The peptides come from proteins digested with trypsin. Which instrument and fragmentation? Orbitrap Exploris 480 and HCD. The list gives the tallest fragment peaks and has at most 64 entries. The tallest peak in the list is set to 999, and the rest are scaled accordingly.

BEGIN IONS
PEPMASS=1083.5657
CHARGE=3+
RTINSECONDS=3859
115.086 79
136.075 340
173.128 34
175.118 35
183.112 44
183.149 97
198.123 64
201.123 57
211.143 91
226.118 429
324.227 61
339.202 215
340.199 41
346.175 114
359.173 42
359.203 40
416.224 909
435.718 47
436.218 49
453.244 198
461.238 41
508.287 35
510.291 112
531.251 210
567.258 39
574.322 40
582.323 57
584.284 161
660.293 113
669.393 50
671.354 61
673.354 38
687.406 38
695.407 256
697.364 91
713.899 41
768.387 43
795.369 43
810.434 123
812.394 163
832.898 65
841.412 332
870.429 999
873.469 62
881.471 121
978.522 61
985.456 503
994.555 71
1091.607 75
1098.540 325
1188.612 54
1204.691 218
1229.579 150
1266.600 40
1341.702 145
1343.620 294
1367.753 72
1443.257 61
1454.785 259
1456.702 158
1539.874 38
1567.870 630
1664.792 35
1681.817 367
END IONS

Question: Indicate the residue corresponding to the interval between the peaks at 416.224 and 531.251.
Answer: For a gap of 115.027, the match is asparagine (N) with deamidation, with residue mass 115.027.

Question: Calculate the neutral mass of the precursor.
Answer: From (m/z − 1.00728) × 3 we get 3247.675 Da.

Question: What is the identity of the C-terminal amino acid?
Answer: Arginine, R.

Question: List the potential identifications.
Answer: VTYPIIADPNKEIIPQLNMIDPIEN[+0.9840]GPSR - 0.99

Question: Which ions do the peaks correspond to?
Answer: 136.075 -> Y immonium | 173.128 -> a2 | 175.118 -> y1 | 183.112 -> b2-H2O | 183.149 -> PI-CO internal | 198.123 -> PQ-CO internal | 201.123 -> b2 | 211.143 -> PI internal | 226.118 -> PQ internal | 324.227 -> PII internal | 339.202 -> IPQ internal | 340.199 -> PNK internal | 346.175 -> b3-H2O | 359.173 -> LNM internal | 359.203 -> y3 | 416.224 -> y4 | 435.718 -> y8 2+ | 436.218 -> y8 2+ isotope | 453.244 -> PQLN internal | 461.238 -> b4 | 510.291 -> PIIAD internal | 531.251 -> y5 | 574.322 -> b5 | 582.323 -> PNKEI internal | 584.284 -> PQLNM internal | 660.293 -> y6 | 669.393 -> b6-H2O | 671.354 -> b12 2+ | 687.406 -> b6 | 695.407 -> PNKEII internal | 697.364 -> PQLNMI internal | 832.898 -> y15-NH3 2+ | 841.412 -> y15 2+ | 870.429 -> y8 | 873.469 -> b8 | 985.456 -> y9 | 1098.540 -> y10 | 1188.612 -> y21 2+ | 1229.579 -> y11 | 1341.702 -> b12 | 1343.620 -> y12 | 1443.257 -> y26 2+ | 1454.785 -> b13 | 1456.702 -> y13 | 1539.874 -> a14 | 1567.870 -> b14 | 1664.792 -> y15-NH3 | 1681.817 -> y15

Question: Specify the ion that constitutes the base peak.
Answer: Identity of m/z 870.429: y8 - the last 8 residues (PIENGPSR), charge 1+.